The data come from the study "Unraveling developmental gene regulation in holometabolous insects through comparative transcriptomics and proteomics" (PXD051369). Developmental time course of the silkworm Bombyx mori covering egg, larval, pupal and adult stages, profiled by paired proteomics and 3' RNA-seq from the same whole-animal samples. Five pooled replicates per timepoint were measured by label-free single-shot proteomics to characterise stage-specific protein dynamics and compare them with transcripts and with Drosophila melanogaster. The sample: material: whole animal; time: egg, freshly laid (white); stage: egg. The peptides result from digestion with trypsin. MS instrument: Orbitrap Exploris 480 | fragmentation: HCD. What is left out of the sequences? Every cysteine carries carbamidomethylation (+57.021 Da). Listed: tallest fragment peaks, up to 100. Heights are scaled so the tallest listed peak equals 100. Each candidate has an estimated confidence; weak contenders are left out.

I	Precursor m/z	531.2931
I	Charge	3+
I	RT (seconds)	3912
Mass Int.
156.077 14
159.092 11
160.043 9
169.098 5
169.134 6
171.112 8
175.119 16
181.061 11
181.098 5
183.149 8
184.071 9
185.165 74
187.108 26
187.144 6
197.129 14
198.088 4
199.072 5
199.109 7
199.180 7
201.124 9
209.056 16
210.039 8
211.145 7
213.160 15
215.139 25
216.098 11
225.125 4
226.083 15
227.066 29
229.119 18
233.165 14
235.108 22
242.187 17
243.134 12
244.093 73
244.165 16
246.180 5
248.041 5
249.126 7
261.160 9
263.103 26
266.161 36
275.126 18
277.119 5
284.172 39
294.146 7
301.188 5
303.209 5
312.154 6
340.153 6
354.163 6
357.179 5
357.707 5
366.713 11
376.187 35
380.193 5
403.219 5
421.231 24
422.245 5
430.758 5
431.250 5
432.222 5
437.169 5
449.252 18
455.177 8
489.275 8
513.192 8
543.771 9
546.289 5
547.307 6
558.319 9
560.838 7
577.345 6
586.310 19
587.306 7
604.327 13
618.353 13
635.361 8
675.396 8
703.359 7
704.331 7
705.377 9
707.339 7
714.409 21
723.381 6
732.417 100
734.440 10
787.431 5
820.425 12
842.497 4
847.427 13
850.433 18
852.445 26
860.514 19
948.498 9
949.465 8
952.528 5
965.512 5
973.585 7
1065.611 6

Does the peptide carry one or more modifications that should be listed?
No, none to report.

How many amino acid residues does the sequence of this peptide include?
13 residues.

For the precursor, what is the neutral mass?
1590.857 Da; that is (m/z − 1.00728) times 3.

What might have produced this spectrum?
DQLDFLKPTIHHK
ID confidence: 0.99

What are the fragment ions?
- 216.10: a2
- 226.08: b2-H2O
- 227.07: b2-NH3
- 244.09: b2
- 266.16: y2-H2O
- 284.17: y2
- 340.15: b3-NH3
- 357.18: b3
- 357.71: y6-H2O²⁺
- 366.71: y6²⁺
- 376.19: LDF internal
- 403.22: y3-H2O
- 421.23: y3
- 422.25: y7-NH3²⁺
- 430.76: y7²⁺
- 449.25: PTIH internal
- 455.18: b4-NH3
- 489.28: LDFL internal
- 560.84: y9²⁺
- 586.31: PTIHH internal
- 618.35: y10²⁺
- 635.36: y5
- 714.41: y6-H2O
- 723.38: b12²⁺
- 732.42: y6
- 842.50: y7-H2O
- 860.51: y7
- 973.59: y8

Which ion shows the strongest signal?
The peak at m/z 732.417 is the ion y6, which here means the last 6 residues (PTIHHK), charge 1+.

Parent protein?
Phosphoribosylaminoimidazole carboxylase (732910, Q1HQ66), residues 256 to 268; it is shared, with other genes numbering 1.

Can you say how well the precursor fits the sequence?
Since the calculated m/z is 531.2912, the error works out to +3.5 ppm.

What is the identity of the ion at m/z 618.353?
m/z 618.353 represents y10²⁺, namely the last 10 residues (DFLKPTIHHK), charge 2+.